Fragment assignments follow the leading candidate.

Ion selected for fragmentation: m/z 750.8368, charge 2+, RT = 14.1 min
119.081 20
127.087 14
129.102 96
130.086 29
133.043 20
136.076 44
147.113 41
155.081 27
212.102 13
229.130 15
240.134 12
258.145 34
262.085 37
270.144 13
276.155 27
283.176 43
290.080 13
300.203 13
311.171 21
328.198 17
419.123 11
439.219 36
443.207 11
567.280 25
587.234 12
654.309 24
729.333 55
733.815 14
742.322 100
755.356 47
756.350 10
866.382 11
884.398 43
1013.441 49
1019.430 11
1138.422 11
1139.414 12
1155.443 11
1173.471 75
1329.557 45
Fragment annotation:
p-NH3^2: 742.322
y1-H2O: 129.102
y10: 1173.471
y9: 1013.441
y7: 755.356
y12: 1329.557
imm(Y): 136.076
y8: 884.398
y1: 147.113
int C(+57.02)E-CO: 262.085
y3: 439.219
y2-H2O: 258.145
y1-NH3: 130.086
y2: 276.155
y5: 567.280
y6: 654.309
b3-NH3: 311.171
imm(C(cam)): 133.043
b3: 328.198
b2: 229.130
b2-NH3: 212.102
a3: 300.203
int C(+57.02)E: 290.080
y10^2: 587.234
y8-H2O: 866.382
int C(+57.02)EE: 419.123
Hits:
1) (+43.01)-KGVC(+57.02)EETSGAYEK: probable
2) K(+43.01)GVC(+57.02)EETSGAYEK: unlikely
These differ only in where the modification sits.
Modifications: carbamylation on the N-terminus and carbamidomethylation on C4
Precursor mass error: +1.9 ppm
Matched intensity: 77%
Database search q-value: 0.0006
From protein: Protein AMBP (AMBP, P02760)
Position in protein: 88-100
Order not fixed by the main ion series: G9-A10

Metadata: The sample was taken from Homo sapiens. The sample: material: urine; time: within 72 hours of birth; extract: MStern Blotting tryptic digest. Protein cleavage by trypsin. Instrument and fragmentation method: Q Exactive, HCD.